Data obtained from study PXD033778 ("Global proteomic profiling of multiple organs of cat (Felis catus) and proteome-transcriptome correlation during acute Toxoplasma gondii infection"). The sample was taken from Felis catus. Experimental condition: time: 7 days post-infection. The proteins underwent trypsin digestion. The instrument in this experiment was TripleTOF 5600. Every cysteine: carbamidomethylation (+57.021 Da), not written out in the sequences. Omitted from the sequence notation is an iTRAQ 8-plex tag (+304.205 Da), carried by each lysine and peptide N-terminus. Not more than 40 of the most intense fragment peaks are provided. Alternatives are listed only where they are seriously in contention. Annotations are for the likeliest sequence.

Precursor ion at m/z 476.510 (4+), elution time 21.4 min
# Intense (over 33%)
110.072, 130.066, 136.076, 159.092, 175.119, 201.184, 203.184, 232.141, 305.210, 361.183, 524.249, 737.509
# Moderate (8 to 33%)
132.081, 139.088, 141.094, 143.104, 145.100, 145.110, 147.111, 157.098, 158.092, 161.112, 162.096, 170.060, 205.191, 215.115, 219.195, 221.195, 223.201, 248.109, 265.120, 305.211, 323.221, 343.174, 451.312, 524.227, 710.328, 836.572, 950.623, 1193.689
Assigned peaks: y(1) +R = 175.119, y(2) +G = 232.141, y(3) +E = 361.183, y(4) +Y = 524.249, y(5) +W = 710.328, b(1) +K = 737.509, b(2) +V = 836.572, b(3) +N = 950.623, y(1)-NH3 = 158.092, y(2)-NH3 = 215.115, y(3)-H2O = 343.174, immonium Y = 136.076, immonium W = 159.092, tag ion = 305.211
Candidate: KVNENWYEGR (0.99)
Theoretical neutral mass: 1902.0209 Da
Backbone bonds with an ion: 8 of 9
Source protein: Sorbin and SH3 domain containing 3 (SORBS3, A0ABI8A3M1)
Residues: 596-605
Precursor neutral mass: 1902.011 Da
Residues whose order the peaks leave open: E4-N5